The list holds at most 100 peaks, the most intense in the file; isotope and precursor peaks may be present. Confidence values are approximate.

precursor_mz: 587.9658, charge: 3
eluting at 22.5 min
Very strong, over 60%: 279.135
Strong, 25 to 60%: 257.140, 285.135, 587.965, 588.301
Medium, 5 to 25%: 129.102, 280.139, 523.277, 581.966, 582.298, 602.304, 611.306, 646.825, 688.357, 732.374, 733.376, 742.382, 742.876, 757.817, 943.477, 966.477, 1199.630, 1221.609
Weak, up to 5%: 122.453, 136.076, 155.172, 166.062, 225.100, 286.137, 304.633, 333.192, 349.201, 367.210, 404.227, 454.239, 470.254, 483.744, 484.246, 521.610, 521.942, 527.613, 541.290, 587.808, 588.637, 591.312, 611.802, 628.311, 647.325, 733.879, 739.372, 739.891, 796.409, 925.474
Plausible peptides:
1. HFGKAPGTPHSHTKPY	0.90
Mods: none
Precursor error: +0.5 ppm
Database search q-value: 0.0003
Species: Mus musculus
Order taken from the database: H1-F2, G3-K4, P6-T8, P9-H10, S11-K14, P15-Y16
Marked peaks: 136.08: imm Y, 225.10: int HS, 257.14: a2, 279.14: y2, 280.14: y2 M+1, 285.14: b2, 286.14: b2 M+1, 333.19: int FGK, 349.20: int HTK-H2O, 367.21: int HTK, 404.23: int FGKA, 454.24: int SHTK, 470.25: b4, 483.74: y8²⁺, 484.25: y8²⁺ M+1, 523.28: b5-H2O, 541.29: b5, 581.97: precursor-H2O³⁺, 582.30: precursor-H2O³⁺ M+1, 587.97: precursor³⁺, 588.30: precursor³⁺ M+1, 588.64: precursor³⁺ M+2, 602.30: y11-H2O²⁺, 611.31: y11²⁺, 611.80: y11²⁺ M+1, 628.31: y5-NH3, 646.83: y12²⁺, 647.33: y12²⁺ M+1, 688.36: int PHSHTK, 732.37: y6, 733.38: b14-H2O²⁺, 733.88: b14-H2O²⁺ M+1, 742.38: b14²⁺, 796.41: b8, 966.48: y8, 1221.61: y11

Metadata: Sampled organism(s): Mus musculus. Experimental condition: strain: Neuro2A; material: cells; genotype: BioID-EML1 wild type; treatment: biotin; dose: 0.05 mM; extract: streptavidin pull-down of biotinylated proteins. Proteins were digested with trypsin. Instrument and fragmentation method: Q Exactive, HCD.